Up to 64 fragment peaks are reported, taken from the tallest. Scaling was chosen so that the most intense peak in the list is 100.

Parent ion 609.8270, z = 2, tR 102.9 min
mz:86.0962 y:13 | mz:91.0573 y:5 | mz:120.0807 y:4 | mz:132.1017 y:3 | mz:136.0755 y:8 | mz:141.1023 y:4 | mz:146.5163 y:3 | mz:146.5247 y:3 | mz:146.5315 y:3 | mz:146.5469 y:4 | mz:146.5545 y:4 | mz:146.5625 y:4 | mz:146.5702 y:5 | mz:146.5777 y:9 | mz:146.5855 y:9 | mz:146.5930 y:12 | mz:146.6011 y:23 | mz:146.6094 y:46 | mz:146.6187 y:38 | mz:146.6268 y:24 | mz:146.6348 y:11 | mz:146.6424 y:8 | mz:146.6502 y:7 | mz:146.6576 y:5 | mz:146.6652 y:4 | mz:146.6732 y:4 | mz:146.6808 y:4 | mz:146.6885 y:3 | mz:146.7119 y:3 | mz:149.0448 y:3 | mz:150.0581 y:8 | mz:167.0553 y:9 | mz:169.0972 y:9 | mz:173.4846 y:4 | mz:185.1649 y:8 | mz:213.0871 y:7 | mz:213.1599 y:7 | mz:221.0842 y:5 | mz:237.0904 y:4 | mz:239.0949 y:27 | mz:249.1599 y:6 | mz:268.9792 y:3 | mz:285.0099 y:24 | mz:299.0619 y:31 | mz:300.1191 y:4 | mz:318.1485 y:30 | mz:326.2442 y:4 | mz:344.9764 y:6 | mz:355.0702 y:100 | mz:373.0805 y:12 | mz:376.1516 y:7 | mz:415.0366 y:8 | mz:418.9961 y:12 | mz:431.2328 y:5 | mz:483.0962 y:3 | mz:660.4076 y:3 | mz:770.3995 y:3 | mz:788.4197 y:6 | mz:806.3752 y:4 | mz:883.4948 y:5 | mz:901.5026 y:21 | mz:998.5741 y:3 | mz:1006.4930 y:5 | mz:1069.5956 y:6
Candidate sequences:
1. VLLSPDYLPAM, probability 99%
Mods: none; Molecular formula: C57H91N11O16S; Calculated mass: 1217.6366 Da; Mass error: +2.3 ppm; Cleavages seen: 6 of 10; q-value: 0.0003; Taxon: Homo sapiens; Measured neutral mass: 1217.639 Da
Ion assignments:
imm L/I: 86.0962
imm Y: 136.0755
y1: 150.0581
a2: 185.1649
b2: 213.1599
int(SPD): 300.1191
y3: 318.1485
b3: 326.2442
int(PDY): 376.1516
y4: 431.2328
b7: 788.4197
y7: 806.3752
b8-18: 883.4948
b8: 901.5026
y9: 1006.4930
b10: 1069.5956

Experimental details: Sampled organism(s): Homo sapiens. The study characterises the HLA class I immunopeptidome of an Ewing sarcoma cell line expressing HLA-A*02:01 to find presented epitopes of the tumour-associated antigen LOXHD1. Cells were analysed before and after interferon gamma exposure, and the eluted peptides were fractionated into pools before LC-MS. Experimental condition: run type: fraction series; strain: SK-N-MC expressing HLA-A*02:01; material: cells; health: Ewing sarcoma; treatment: interferon gamma; dose: 100 IU/mL; time: 24 h; extract: HLA class I peptides (bb7.2 immunoprecipitation); fraction: 2. Data were acquired on peptides that had not been treated with a protease. Spectra were acquired by HCD fragmentation; the instrument was Orbitrap Fusion.